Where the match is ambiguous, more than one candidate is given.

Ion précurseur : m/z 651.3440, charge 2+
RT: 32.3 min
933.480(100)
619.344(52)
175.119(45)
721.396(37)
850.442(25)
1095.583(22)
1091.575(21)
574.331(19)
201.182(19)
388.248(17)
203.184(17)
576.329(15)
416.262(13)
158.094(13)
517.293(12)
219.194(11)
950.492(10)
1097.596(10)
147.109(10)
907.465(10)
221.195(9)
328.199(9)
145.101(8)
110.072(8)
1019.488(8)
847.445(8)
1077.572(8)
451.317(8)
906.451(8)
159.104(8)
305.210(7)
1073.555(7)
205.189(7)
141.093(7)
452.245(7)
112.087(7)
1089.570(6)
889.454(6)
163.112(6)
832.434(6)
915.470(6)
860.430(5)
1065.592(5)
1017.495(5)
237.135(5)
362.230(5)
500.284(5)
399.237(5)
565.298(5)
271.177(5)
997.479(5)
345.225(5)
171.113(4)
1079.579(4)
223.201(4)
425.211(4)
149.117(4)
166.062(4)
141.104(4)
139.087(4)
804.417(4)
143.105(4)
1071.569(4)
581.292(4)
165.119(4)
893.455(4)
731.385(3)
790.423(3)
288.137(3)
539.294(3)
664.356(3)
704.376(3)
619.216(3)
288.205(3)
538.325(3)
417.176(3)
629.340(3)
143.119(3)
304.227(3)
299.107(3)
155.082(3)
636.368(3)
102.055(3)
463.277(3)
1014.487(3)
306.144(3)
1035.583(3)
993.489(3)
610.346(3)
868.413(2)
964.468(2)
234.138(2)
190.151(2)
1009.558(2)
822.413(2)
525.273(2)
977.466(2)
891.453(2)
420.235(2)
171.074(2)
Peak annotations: y1+ 175.119; y2+ 288.205; y3+ 345.225; y4+ 416.262; y6+ 574.331; y7+ 721.396; y8+ 850.442; b1+ 452.245; b2+ 581.292; b7+ 1014.487; y1-NH3+ 158.094; y2-NH3+ 271.177; y3-NH3+ 328.199; y4-NH3+ 399.237; y5-NH3+ 500.284; y7-NH3+ 704.376; y8-H2O+ 832.434; b2-CH4SO+ 517.293; b5-H2O+ 868.413; b7-CH4SO+ 950.492; precursor-CH4SO++ 619.344; FGT-H2O internal 288.137; FGT internal 306.144; imm E 102.055; imm R-NH3 112.087; cleaved tag 305.210
Likeliest peptide: [iTRAQ8plex]-M[Oxidation]EFGTAGLR (confidence 0.99)
Modifications: an iTRAQ 8-plex tag on the N-terminus and oxidation on M1 | Chemical formula: C49[13C]7H92N15[15N]O17S | Error: -1.4 ppm | Matched intensity: 37% | Bond coverage: 7 of 8 | Protein: Phosphopentomutase (PGM2, A0A452ERF7) | Protein positions: 72-80 | Order taken from the database: G4-T5

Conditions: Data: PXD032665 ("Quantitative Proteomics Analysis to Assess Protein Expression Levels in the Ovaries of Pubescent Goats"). In terms of species, the sample is from Capra hircus. The sample: strain: Anhui white goat; material: ovary; itraq mix: prepubertal and pubertal ovaries. Proteins were proteolysed with trypsin. Acquisition was done on Q Exactive HF.